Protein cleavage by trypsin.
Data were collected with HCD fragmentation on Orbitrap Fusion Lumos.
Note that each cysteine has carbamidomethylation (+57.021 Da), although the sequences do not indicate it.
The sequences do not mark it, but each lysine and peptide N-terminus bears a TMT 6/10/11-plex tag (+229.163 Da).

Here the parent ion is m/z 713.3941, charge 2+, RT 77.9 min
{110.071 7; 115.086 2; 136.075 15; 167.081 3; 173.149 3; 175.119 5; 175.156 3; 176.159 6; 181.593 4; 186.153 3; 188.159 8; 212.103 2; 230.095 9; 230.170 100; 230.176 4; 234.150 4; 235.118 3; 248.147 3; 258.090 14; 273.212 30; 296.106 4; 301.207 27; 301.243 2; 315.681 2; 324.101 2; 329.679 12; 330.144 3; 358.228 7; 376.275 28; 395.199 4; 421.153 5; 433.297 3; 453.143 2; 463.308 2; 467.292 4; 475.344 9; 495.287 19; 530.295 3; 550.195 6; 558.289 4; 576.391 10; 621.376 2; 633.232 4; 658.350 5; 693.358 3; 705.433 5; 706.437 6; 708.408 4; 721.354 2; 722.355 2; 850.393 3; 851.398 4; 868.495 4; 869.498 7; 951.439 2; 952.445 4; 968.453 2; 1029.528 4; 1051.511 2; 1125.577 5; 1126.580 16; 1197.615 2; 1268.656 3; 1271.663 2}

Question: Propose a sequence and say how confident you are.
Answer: APCYETVK, 0.99

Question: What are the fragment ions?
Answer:
376.275  y1+
475.344  y2+
576.391  y3+
705.433  y4+
868.495  y5+
1125.577  y7+
301.207  b1+
558.289  b3+
721.354  b4+
850.393  b5+
951.439  b6+
273.212  a1+
530.295  a3+
693.358  a4+
421.153  internal PCY
453.143  internal CYE
550.195  internal PCYE
136.075  immonium Y
230.170  whole tag

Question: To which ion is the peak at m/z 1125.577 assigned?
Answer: The annotation at m/z 1125.577 is y7+, which stands for the last 7 residues (PCYETVK), charge 1+.

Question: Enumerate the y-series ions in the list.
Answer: y1, y2, y3, y4, y5 and y7.